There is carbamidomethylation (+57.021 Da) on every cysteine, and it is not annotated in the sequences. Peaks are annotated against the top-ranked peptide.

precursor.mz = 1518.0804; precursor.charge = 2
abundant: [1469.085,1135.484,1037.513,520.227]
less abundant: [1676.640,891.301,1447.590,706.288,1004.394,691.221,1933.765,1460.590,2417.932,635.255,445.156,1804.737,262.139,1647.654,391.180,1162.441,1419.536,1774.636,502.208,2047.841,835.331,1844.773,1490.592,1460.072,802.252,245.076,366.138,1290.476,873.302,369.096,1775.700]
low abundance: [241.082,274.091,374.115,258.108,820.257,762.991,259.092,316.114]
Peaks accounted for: 262.139 -> y2, 391.180 -> y3, 520.227 -> y4, 635.255 -> y5, 706.288 -> y6, 835.331 -> y7, 1774.636 -> y15, 445.156 -> b4, 691.221 -> b6, 820.257 -> b7, 891.301 -> b8, 1004.394 -> b9, 1447.590 -> b13, 1647.654 -> b15, 1775.700 -> b16, 502.208 -> y4-H2O, 1162.441 -> y10-H3PO4, 1290.476 -> y11-H3PO4, 1419.536 -> y12-H3PO4, 1490.592 -> y13-H3PO4, 1676.640 -> y15-H3PO4, 1804.737 -> y16-H3PO4, 1933.765 -> y17-H3PO4, 802.252 -> b7-H2O, 873.302 -> b8-H2O, 1844.773 -> b17-H3PO4, 2417.932 -> b22-H3PO4, 1469.085 -> precursor-H3PO4++, 241.082 -> EE-H2O internal, 245.076 -> ED internal, 258.108 -> EQ internal, 259.092 -> EE internal, 316.114 -> DEA internal
Proposed peptide: AEEDMDEAIEKGEAEQS[Phospho]EEEADEEDK (0.90)
Modified residues: phosphorylation on S17
Molecular formula: C116H180N29O62PS
Calculated mass: 3034.1282 Da
Intensity explained: 76%
Bonds covered: 15 of 25
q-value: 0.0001
Order not shown by the fragments: A1-D4, M5-D6, E10-K11, G12-E13, A14-E15, S17-E19, D25-K26

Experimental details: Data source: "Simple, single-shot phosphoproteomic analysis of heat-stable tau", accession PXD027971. Organisms in this study: Macaca mulatta and Rattus norvegicus. Enzyme: trypsin. The peptides were measured on Q Exactive.